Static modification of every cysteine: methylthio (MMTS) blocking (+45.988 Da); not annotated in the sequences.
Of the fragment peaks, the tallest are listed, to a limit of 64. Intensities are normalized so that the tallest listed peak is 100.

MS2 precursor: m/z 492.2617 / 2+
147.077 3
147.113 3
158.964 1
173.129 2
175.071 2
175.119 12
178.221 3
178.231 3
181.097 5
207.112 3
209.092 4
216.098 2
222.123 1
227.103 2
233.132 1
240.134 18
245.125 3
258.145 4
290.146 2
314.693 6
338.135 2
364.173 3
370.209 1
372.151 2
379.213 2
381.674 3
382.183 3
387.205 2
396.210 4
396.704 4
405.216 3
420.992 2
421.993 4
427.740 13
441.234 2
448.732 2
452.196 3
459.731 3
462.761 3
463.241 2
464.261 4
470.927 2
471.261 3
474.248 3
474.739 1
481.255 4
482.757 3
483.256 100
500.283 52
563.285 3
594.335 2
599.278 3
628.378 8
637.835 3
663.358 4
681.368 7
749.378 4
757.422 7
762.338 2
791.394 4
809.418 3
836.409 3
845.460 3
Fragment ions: 483.256 [prec-H2O++], 500.283 [y4+], 240.134 [int. EK-H2O], 427.740 [y7++], 175.119 [y1+], 628.378 [y5+], 757.422 [y6+], 314.693 [y5++], 258.145 [int. EK], 209.092 [b2-H2O+], 791.394 [b7-H2O+], 563.285 [b5-H2O+], 338.135 [b3-H2O+], 379.213 [y6++], 290.146 [y2+], 227.103 [b2+], 370.209 [y6-H2O++]
Best match: EPEKPIDR (confidence 0.99)
Chemical formula: C42H70N12O15; Calculated mass: 982.5084 Da; Precursor mass error: +0.5 ppm; Cleavages seen: 6 of 7; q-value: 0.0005

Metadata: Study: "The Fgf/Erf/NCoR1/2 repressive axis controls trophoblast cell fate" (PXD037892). The sample was sourced from Mus musculus. Experimental condition: strain: TSGFP trophoblast stem cell line; material: trophoblast stem cells; genotype: Tbl1x-3xFlag overexpression; treatment: PD0325901; dose: 3 µM; extract: anti-FLAG co-immunoprecipitation of nuclear extract, on-bead digest; method: Orbitrap Fusion Lumos. Protease for the digest: trypsin. Precursors were fragmented using HCD.